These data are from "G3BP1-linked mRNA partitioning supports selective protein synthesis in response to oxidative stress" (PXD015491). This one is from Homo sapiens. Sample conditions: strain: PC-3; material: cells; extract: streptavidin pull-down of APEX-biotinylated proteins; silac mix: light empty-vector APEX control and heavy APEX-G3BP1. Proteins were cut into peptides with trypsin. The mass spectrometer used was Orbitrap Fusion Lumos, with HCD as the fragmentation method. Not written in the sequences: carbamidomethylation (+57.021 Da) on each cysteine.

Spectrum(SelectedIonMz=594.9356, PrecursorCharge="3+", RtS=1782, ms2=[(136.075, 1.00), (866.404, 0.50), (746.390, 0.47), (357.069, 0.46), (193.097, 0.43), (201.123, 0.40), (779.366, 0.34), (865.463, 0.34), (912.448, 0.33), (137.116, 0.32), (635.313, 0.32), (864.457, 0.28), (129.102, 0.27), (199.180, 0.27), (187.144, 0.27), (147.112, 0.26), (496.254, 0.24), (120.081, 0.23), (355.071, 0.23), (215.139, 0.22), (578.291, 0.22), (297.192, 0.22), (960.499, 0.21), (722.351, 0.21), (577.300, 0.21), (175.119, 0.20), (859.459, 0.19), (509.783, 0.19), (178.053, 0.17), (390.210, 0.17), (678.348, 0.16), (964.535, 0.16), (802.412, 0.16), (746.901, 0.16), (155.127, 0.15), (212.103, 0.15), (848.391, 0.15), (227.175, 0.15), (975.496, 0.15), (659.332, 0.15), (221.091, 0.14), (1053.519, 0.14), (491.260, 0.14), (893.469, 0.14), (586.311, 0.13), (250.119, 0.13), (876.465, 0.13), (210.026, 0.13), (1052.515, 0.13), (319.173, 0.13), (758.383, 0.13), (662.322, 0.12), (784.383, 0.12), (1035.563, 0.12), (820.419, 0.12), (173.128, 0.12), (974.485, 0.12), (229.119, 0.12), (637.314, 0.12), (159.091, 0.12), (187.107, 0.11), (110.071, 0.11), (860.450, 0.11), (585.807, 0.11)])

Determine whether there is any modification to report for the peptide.
The answer is no.

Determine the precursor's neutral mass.
1781.785 Da [(m/z − 1.00728) × 3].

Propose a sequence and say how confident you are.
GYYSPYSVSGSGSTAGSR
Probability correct: 99%
Other possibilities: none in contention

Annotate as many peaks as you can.
175.12 = y(1), 319.17 = y(3), 390.21 = y(4), 491.26 = y(5), 578.29 = y(6), 635.31 = y(7), 722.35 = y(8), 779.37 = y(9), 866.40 = y(10), 221.09 = b(2), 848.39 = y(10)-H2O, 193.10 = a(2), 136.08 = immonium Y